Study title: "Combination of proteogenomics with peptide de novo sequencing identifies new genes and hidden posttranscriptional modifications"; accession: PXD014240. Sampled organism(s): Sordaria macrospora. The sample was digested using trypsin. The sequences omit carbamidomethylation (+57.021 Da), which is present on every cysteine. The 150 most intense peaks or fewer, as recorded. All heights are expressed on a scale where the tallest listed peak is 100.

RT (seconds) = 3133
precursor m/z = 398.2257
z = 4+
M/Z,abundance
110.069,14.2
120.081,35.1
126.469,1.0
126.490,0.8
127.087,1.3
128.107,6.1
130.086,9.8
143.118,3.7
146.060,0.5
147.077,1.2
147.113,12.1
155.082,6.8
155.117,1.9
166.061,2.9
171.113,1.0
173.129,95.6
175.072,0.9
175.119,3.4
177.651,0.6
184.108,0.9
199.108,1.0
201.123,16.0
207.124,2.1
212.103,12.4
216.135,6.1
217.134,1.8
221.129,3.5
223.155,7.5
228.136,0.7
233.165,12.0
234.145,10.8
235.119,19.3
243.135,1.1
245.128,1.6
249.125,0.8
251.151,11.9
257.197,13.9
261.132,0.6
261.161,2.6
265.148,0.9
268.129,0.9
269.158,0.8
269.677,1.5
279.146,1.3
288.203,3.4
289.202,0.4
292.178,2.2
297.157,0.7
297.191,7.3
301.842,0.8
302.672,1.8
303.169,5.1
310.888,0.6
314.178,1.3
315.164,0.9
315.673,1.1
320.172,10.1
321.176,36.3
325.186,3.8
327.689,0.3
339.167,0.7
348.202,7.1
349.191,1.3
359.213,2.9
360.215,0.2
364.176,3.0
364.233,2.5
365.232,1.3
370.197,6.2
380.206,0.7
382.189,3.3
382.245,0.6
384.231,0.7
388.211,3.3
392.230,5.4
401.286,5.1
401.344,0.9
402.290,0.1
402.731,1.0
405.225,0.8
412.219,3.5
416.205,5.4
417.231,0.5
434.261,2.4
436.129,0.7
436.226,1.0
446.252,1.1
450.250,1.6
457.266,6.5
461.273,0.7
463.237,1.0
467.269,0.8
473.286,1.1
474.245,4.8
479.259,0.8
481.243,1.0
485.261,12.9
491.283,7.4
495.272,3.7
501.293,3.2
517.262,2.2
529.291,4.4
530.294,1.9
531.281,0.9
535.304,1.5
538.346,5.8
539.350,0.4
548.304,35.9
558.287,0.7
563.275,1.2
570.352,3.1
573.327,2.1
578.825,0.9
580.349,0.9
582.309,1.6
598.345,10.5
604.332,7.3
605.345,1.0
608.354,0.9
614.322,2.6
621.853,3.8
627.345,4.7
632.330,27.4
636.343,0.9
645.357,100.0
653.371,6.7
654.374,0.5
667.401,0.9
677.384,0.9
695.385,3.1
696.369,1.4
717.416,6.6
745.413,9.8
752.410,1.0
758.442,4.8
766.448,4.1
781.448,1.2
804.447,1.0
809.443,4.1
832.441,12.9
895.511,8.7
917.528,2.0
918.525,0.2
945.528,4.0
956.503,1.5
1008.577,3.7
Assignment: SIFPHIHLPGGISSK
Estimated confidence: secure
Modified residues: none; Mass error: +0.7 ppm; Share of listed intensity explained: 71%; Bonds covered: 13 of 14; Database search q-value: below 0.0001; From protein: DNA ligase (SMACR_00082, A0A8S8ZKB7); Order not shown by the fragments: S1-I2
Assigned peaks: y7+ at 645.357 | a2+ at 173.129 | y3+ at 321.176 | y6+ at 548.304 | F immonium at 120.081 | internal PH at 235.119 | b2+ at 201.123 | H immonium at 110.069 | internal PHIH at 485.261 | b7+ at 832.441 | internal PGG at 212.103 | y1+ at 147.113 | internal IF-CO at 233.165 | internal HI at 251.151 | y2+ at 234.145 | internal PHIHL at 598.345 | y1-NH3+ at 130.086 | y9+ at 895.511 | internal HI-CO at 223.155 | y5+ at 491.283 | b6++ at 348.202 | internal PG at 155.082 | y2-H2O+ at 216.135 | y3-H2O+ at 303.169 | y8+ at 758.442 | y7-H2O+ at 627.345 | b8+ at 945.528 | internal LPGG at 325.186 | y12++ at 621.853 | y10+ at 1008.577 | internal IFPH at 495.272 | internal GI-CO at 143.118 | internal PGGIS at 412.219 | internal FPH at 382.189 | internal HIH at 388.211 | internal HIHL at 501.293 | b6+ at 695.385 | internal IF at 261.161 | internal IHL at 364.233 | y4+ at 434.261 | y11++ at 573.327 | internal PH-CO at 207.124 | internal FP-CO at 217.134 | internal FP at 245.128 | b5+ at 582.309 | internal PG-CO at 127.087 | y7-H2O++ at 314.178 | internal SS-CO at 147.077 | a7+ at 804.447 | internal GI at 171.113 | b11++ at 578.825 | b6-H2O+ at 677.384 | internal SS at 175.072 | y6-NH3+ at 531.281 | internal HLPG at 405.225 | internal GGI at 228.136 | y4-NH3+ at 417.231